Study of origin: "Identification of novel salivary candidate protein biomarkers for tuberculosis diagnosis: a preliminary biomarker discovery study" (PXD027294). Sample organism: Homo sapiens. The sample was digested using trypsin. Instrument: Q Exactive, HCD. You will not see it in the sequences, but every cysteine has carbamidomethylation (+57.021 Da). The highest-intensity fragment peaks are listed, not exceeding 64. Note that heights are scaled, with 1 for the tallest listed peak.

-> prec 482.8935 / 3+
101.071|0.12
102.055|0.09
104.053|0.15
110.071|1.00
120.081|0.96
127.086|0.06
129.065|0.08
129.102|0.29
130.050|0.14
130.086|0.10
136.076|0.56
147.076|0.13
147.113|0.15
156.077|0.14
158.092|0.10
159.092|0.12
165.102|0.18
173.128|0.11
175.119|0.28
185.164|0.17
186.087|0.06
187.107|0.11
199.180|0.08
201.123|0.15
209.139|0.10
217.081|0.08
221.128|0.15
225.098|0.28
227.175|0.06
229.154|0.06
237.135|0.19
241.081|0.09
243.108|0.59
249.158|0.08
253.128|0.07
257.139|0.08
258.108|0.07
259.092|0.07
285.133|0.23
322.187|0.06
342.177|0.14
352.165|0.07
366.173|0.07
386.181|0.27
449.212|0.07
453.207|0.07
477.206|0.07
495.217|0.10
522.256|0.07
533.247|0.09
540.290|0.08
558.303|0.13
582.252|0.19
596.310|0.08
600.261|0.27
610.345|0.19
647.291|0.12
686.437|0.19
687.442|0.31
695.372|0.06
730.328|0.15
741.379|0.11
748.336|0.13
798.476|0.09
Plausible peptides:
  TFHFNTVEEVHS (prob. 99%)
Calculated monoisotopic mass: 1445.6575 Da
Explained intensity: 54%
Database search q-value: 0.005
Protein match: Leukocyte elastase inhibitor (SERPINB1, P30740)
Observed mass: 1445.659 Da
Assigned peaks: [(102.055, "E immonium"), (110.071, "H immonium"), (120.081, "F immonium"), (173.128, "internal TV-CO"), (201.123, "internal TV"), (209.139, "internal VH-CO"), (221.128, "a2"), (225.098, "y2-H2O"), (237.135, "internal VH"), (241.081, "internal EE-H2O"), (243.108, "y2"), (257.139, "internal FH-CO"), (259.092, "internal EE"), (285.133, "internal FH"), (342.177, "y3"), (366.173, "internal EVH"), (386.181, "b3"), (449.212, "y11^3"), (453.207, "y4-H2O"), (495.217, "internal EEVH"), (533.247, "b4"), (582.252, "y5-H2O"), (600.261, "y5"), (647.291, "b5"), (730.328, "b6-H2O"), (748.336, "b6")]